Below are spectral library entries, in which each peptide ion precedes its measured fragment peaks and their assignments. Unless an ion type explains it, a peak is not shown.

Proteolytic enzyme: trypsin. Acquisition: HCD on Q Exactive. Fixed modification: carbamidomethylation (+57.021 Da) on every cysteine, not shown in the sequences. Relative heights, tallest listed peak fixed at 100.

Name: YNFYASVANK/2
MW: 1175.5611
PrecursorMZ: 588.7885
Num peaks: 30
84.08 7 immonium K-NH3
87.06 2 immonium N
120.08 15 immonium F
129.10 19 y1-H2O
130.09 5 y1-NH3
136.08 100 immonium Y
147.11 8 y1
187.11 2 int(SV)
234.12 6 int(NF-CO)
235.11 2 int(YA)
240.13 5 int(ASV-H2O)
244.13 4 y2-NH3
250.12 8 a2
258.14 4 int(ASV)
261.09 13 b2-NH3
261.16 13 y2
262.12 3 int(NF)
278.11 41 b2
283.14 7 int(FY-CO)
311.14 3 int(FY)
315.17 2 y3-NH3
329.18 3 int(ASVA)
332.19 13 y3
408.15 4 b3-NH3
425.18 7 b3
431.26 5 y4
518.29 11 y5
752.39 15 y7
899.46 11 y8
1013.50 3 y9
Conf.: high

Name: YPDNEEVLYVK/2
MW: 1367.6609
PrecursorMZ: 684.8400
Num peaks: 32
102.06 4 immonium E
129.10 30 y1-H2O
130.09 26 y1-NH3
136.08 100 immonium Y
147.11 46 y1
185.09 8 int(PD-CO)
213.09 20 int(PD)
228.17 4 y2-H2O
233.13 15 a2
244.09 3 int(NE)
246.18 23 y2
261.12 7 b2
327.13 8 int(PDN)
376.15 5 b3
409.24 15 y3
456.17 8 int(PDNE)
472.20 3 int(NEEV)
488.16 3 int(DNEE)
522.33 11 y4
585.22 8 int(PDNEE)
594.79 5 y10-NH3++
603.31 34 y10++
621.40 5 y5
748.28 4 b6
750.44 7 y6
847.35 5 b7
879.48 5 y7
943.41 4 b8-NH3
960.43 8 b8
993.53 9 y8
1108.55 18 y9
1205.60 6 y10
Conf.: high

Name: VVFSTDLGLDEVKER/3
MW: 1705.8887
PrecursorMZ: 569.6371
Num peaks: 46
120.08 55 immonium F
143.12 3 int(LG-CO)
171.08 8 int(ST-H2O)
171.11 3 int(LG)
171.15 100 a2
175.12 14 y1
189.09 6 int(ST)
199.14 37 b2
201.12 9 int(DL-CO)
207.11 17 int(FS-CO)
217.08 7 int(TD)
217.10 7 int(FS-H2O)
219.15 7 int(VF-CO)
229.12 7 int(DL)
235.11 15 int(FS)
245.08 2 int(DE)
247.14 3 int(VF)
286.10 10 int(STD-H2O)
286.14 5 int(DLG)
304.11 16 int(STD)
304.16 9 y2
312.15 4 int(TDL-H2O)
330.16 3 int(TDL)
417.20 3 int(STDL)
432.26 13 y3
451.18 12 int(FSTD)
473.25 12 y8++
529.80 17 y9++
531.33 10 y4
587.31 8 y10++
628.83 4 y11-H2O++
629.33 5 y11-H2O++ M+1
637.83 12 y11++
660.37 19 y5
681.35 12 y12++
745.88 3 y13-H2O++
754.88 10 y13++
755.38 10 y13++ M+1
775.39 30 y6
888.48 16 y7
928.48 3 y8-NH3
945.50 69 y8
1058.58 20 y9
1173.61 13 y10
1274.66 9 y11
1361.69 4 y12
Conf.: high

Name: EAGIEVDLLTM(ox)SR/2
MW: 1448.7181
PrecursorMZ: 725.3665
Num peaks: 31
102.06 24 a1
173.09 39 a2
175.12 26 y1
183.08 64 b2-H2O
201.09 21 b2
240.10 27 b3-H2O
258.11 94 b3
262.15 19 y2
300.15 26 int(GIE)
343.20 48 a4
344.15 12 int(EVD)
353.18 47 b4-H2O
371.19 20 b4
409.19 16 y3
446.24 24 y4-CH4SO
482.23 30 b5-H2O
500.23 15 b5
510.23 57 y4
559.32 30 y5-CH4SO
623.32 46 y5
672.40 45 y6-CH4SO
736.40 39 y6
787.43 69 y7-CH4SO
851.43 87 y7
886.50 54 y8-CH4SO
932.48 9 y8-H2O
950.50 75 y8
1015.54 82 y9-CH4SO
1079.54 100 y9
1185.64 12 y11-CH4SO
1249.63 11 y11
Conf.: high